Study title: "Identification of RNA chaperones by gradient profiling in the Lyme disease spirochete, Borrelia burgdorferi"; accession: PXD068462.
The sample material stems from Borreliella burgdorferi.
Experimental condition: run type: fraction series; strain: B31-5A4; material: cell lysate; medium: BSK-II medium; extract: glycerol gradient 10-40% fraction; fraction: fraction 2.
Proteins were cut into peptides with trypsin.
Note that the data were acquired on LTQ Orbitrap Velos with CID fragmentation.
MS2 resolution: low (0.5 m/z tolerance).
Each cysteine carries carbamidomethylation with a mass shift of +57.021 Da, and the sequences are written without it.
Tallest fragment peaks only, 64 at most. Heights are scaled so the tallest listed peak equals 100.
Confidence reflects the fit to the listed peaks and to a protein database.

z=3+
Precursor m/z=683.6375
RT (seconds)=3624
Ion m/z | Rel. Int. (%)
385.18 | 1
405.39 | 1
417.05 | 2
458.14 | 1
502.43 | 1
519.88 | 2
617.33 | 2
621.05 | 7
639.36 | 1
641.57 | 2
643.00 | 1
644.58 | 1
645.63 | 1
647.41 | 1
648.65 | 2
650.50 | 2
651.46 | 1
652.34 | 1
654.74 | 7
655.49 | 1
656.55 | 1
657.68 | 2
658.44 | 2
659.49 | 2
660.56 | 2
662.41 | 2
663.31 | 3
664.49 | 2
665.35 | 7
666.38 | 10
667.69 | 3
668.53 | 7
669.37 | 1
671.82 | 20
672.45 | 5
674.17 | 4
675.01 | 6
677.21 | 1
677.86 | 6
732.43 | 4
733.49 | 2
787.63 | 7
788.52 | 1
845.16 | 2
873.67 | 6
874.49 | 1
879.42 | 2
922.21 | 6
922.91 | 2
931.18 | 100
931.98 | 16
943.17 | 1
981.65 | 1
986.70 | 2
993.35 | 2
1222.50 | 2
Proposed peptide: STN[Deamidated]GDTHLGGDNFDDEIIK
Assignment confidence: 0.85
Competing matches: something unlisted (prob. 0.15)
Modifications: deamidation on N3; Calculated monoisotopic mass: 2047.8971 Da; Error: -3.1 ppm; Cleavages seen: 8 of 18; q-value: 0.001; Source protein: Chaperone protein DnaK (dnaK, P0C922); Taxon: Borreliella burgdorferi; Observed mass: 2047.891 Da; Stretches of unproven order: T6-H7, L8-N12, D14-K19
Matched peaks: 621.05 = y17 3+, 654.74 = y18 3+, 668.53 = y12 2+, 677.86 = p-H2O 3+, 732.43 = y6, 733.49 = y6 M+1, 787.63 = y14 2+, 845.16 = y15 2+, 873.67 = y16 2+, 879.42 = y7, 931.18 = y17 2+